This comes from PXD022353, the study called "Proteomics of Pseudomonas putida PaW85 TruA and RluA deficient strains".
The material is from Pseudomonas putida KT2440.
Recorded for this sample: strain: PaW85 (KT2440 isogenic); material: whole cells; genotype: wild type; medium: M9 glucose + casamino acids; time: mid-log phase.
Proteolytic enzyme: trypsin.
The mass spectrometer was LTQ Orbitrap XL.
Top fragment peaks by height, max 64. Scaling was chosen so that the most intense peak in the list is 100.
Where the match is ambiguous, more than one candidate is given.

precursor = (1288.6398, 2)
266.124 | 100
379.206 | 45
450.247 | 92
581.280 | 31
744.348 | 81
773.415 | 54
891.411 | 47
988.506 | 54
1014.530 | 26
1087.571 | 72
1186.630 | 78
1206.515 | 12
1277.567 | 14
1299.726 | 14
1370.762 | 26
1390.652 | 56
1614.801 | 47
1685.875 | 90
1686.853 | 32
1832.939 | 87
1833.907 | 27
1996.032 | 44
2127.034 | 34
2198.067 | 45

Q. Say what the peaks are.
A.
773.415  y7+
988.506  y9+ +TN
1087.571  y10+ +V
1186.630  y11+ +V
1299.726  y12+ +I
1370.762  y13+ +A
1685.875  y16+ +ADE
1832.939  y17+ +F
1996.032  y18+ +Y
2127.034  y19+ +M
2198.067  y20+ +A
266.124  b3+ +GAH
379.206  b4+ +L
450.247  b5+ +A
581.280  b6+ +M
744.348  b7+ +Y
891.411  b8+ +F
1206.515  b11+ +ADE
1277.567  b12+ +A
1390.652  b13+ +I

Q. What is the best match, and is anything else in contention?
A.
  GAHLAMYFADEAIVVTNPEVSSVR, firm, 99%

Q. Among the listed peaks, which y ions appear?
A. y7, y9, y10, y11, y12, y13, y16, y17, y18, y19 and y20.

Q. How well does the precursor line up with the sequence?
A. Expected m/z 1288.6443; deviation -3.5 ppm.

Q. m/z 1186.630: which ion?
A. What appears at m/z 1186.630 is y11+, namely the last 11 residues (VVTNPEVSSVR), charge 1+.